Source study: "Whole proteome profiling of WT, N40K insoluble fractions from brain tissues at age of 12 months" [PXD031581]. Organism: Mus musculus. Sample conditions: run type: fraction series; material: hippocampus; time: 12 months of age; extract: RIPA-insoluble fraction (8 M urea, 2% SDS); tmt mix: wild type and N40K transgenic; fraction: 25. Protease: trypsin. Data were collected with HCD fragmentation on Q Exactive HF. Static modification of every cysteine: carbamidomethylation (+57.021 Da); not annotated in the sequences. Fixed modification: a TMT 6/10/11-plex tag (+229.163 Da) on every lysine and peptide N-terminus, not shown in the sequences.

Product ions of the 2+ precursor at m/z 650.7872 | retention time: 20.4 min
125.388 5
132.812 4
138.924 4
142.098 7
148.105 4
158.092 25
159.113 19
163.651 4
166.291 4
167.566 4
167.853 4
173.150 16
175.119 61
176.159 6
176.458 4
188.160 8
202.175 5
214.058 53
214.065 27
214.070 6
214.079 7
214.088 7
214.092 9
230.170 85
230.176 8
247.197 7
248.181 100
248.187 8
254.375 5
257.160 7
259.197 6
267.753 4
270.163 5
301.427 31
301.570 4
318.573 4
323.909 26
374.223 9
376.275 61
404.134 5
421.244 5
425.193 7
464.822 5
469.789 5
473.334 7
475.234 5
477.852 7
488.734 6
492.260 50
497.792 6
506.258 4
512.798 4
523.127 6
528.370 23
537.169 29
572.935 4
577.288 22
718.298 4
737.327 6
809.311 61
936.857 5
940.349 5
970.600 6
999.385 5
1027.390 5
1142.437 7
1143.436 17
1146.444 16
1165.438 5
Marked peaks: 175.119 y1 +R, 492.260 y4 +MSV, 374.223 b2 +GS, 809.311 b5 +CCD, 940.349 b6 +M, 1027.390 b7 +S, 158.092 y1-NH3, 257.160 y2-NH3, 475.234 y4-NH3, 259.197 a1, 506.258 a3, 999.385 a7, 523.127 int. SCCD, 230.170 intact tag
Peptide call: GSCCDMSVR
Posterior probability: 95%
Competing matches: none
Modified residues: only the fixed ones
Elemental formula: C46[13C]4H86N15[15N]O18S3
Matched intensity: 33%
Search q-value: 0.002
Protein match: Protocadherin 17 (Pcdh17, Q5HZI5)
Protein positions: 905-913
Species: Mus musculus
Residues the ladder does not order: G1-S2, C3-D5